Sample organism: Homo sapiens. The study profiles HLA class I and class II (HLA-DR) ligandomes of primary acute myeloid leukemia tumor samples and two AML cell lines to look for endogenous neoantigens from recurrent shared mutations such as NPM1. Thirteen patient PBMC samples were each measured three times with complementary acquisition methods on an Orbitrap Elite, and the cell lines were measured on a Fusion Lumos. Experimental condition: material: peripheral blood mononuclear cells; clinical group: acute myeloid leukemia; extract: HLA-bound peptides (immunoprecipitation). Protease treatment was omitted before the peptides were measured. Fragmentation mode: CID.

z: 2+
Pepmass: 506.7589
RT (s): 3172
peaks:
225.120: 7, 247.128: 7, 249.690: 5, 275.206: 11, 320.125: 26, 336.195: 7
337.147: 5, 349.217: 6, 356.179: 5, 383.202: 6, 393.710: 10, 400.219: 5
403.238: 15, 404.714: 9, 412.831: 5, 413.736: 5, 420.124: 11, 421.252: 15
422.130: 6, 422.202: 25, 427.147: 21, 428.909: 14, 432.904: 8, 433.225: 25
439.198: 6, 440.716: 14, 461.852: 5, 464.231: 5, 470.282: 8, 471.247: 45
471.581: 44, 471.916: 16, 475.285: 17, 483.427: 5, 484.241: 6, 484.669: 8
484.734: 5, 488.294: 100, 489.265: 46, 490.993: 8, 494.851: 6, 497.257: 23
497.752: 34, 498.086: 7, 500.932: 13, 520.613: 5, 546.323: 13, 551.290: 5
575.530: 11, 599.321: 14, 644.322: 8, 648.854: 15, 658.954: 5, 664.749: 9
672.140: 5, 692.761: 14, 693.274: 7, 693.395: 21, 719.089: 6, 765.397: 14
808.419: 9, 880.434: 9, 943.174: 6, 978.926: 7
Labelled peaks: {"275.206": "y2", "320.125": "b3", "404.714": "y7++", "433.225": "y8++", "475.285": "y4", "497.752": "precursor-H2O++", "546.323": "y5", "693.395": "y6", "808.419": "y7"}
Candidates, best first:
1) FGDFAAEKK - 99%
Monoisotopic mass: 1011.5025 Da | Explained intensity: 19% | Backbone bonds with an ion: 6 of 8